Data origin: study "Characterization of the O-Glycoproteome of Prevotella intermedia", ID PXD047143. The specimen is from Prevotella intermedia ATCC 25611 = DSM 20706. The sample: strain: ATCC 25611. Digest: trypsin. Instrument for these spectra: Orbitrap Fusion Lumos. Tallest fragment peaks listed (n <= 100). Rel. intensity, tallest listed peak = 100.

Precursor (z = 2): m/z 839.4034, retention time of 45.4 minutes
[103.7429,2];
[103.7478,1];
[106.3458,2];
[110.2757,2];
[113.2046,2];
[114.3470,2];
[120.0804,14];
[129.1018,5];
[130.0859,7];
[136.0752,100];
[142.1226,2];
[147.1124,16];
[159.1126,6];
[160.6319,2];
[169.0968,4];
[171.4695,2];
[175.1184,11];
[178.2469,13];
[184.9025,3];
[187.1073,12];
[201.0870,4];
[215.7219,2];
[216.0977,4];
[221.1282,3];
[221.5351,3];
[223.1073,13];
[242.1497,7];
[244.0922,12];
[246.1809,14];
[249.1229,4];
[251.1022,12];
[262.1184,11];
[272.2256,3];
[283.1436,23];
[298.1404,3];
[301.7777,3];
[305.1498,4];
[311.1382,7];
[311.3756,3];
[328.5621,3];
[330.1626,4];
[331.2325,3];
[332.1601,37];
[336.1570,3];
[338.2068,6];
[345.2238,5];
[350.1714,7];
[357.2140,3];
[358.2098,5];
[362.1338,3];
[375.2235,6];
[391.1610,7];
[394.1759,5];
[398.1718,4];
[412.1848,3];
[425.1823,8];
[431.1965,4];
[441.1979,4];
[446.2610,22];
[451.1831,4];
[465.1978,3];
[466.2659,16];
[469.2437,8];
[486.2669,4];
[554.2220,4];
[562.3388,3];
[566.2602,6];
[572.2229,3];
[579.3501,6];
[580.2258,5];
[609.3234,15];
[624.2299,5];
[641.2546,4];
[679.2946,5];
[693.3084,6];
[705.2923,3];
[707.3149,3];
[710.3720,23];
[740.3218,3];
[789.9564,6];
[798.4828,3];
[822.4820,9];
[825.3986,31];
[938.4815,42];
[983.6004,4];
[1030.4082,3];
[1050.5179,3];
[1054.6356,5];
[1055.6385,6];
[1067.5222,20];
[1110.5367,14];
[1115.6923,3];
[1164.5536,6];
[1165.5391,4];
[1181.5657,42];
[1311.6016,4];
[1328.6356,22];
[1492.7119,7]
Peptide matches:
#1 VSYFNELDTYAEVK (prob. 0.99)
Elemental formula: C77H112N16O26; Precursor mass error: -0.7 ppm; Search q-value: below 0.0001
Labelled peaks:
147.11: y1 +K
246.18: y2 +V
375.22: y3 +E
446.26: y4 +A
609.32: y5 +Y
710.37: y6 +T
825.40: y7 +D
938.48: y8 +L
1067.52: y9 +E
1181.57: y10 +N
1328.64: y11 +F
187.11: b2 +VS
350.17: b3 +Y
740.32: b6 +FNE
129.10: y1-H2O
130.09: y1-NH3
357.21: y3-H2O
1311.60: y11-NH3
169.10: b2-H2O
332.16: b3-H2O
159.11: a2
201.09: AE internal
216.10: NE-CO internal
223.11: SY-CO internal
244.09: NE internal
251.10: SY internal
262.12: FN internal
283.14: YF-CO internal
311.14: YF internal
330.16: LDT internal
336.16: TYA internal
391.16: FNE internal
398.17: SYF internal
425.18: YFN internal
451.18: DTYA internal
465.20: TYAE internal
554.22: YFNE internal
120.08: F immonium
136.08: Y immonium